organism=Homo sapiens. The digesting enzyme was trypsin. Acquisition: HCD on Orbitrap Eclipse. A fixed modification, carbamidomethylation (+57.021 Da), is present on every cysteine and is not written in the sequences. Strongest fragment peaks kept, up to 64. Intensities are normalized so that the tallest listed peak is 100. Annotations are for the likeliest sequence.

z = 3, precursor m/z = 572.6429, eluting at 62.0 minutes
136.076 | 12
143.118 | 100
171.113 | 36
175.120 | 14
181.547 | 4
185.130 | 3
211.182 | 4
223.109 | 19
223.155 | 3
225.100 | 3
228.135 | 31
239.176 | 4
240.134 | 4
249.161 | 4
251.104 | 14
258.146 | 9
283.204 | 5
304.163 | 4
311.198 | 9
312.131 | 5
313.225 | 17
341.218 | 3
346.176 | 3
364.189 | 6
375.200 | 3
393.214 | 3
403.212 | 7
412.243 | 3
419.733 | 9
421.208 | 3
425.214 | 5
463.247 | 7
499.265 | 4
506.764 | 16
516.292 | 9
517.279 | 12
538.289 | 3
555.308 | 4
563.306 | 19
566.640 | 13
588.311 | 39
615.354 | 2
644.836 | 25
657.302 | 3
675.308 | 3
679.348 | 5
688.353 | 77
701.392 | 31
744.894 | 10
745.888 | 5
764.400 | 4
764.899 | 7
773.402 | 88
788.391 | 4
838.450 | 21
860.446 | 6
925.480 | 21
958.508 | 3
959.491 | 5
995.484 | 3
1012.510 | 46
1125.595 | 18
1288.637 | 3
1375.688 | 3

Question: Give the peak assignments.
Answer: 136.076 imm. Y, 143.118 a2, 171.113 b2, 175.120 y1, 185.130 int(IA), 223.109 int(SY-CO), 225.100 int(SH), 228.135 b3, 240.134 int(GLS-H2O), 251.104 int(SY), 258.146 int(GLS), 304.163 y2, 312.131 int(SSH), 313.225 a4, 341.218 b4, 346.176 int(LSY-H2O), 364.189 int(LSY), 419.733 y7++, 421.208 int(GLSY), 425.214 int(LSSH), 463.247 y8++, 499.265 y4-H2O, 506.764 y9++, 517.279 y4, 563.306 y10++, 566.640 prec-H2O+++, 588.311 y5, 644.836 y11++, 679.348 y12-H2O++, 688.353 y12++, 701.392 y6, 744.894 y13++, 764.400 y14-H2O++, 764.899 y14-NH3++, 773.402 y14++, 838.450 y7, 860.446 b9-H2O, 925.480 y8, 995.484 y9-NH3, 1012.510 y9, 1125.595 y10, 1375.688 y12

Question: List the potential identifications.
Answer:
* GLGLSYLSSHIANVER, probability 0.99